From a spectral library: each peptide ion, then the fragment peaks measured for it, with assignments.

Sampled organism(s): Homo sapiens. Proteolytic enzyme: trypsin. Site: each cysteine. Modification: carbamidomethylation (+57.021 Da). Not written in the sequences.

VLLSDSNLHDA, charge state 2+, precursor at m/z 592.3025
213.076 (1.6)
284.199 (4.4)
311.156 (5.4)
316.150 (4.4) (internal LSD)
326.245 (7.8) (b3)
342.141 (2.5) (y3)
342.152 (2.8)
343.150 (2.5)
365.193 (4.0) (internal NLH)
414.289 (3.2)
429.226 (1.6)
430.151 (4.7)
455.225 (7.1) (y4)
477.227 (4.5)
486.231 (4.6)
489.603 (2.1)
499.249 (2.6)
517.229 (3.2)
518.233 (4.5)
518.777 (4.2)
529.307 (2.7)
550.226 (3.3)
550.295 (2.7)
568.271 (8.2)
583.806 (4.0)
608.278 (3.2)
627.295 (3.9)
641.378 (4.6)
654.289 (17.1)
682.285 (2.4)
702.303 (2.7)
711.311 (5.8)
750.341 (2.5)
754.300 (1.7) (y7-NH3)
767.367 (5.0)
768.401 (4.4)
769.305 (3.8)
769.356 (3.7)
769.762 (1.6)
770.669 (1.6)
771.323 (4.3) (y7)
771.344 (5.3)
772.328 (7.9)
780.052 (1.6)
795.292 (1.8)
840.326 (11.4)
858.359 (76.7) (y8)
858.389 (3.7)
859.378 (9.5)
859.434 (3.6)
860.954 (1.4)
864.411 (2.2)
882.396 (5.8)
943.523 (2.7)
953.435 (3.5) (y9-H2O)
953.472 (3.5)
954.414 (2.0) (y9-NH3)
971.442 (100.0) (y9)
971.474 (10.6)
973.477 (2.5)
995.469 (2.1)
1037.531 (2.1)
1084.557 (3.7)
1085.528 (7.0)
Estimated confidence: 0.99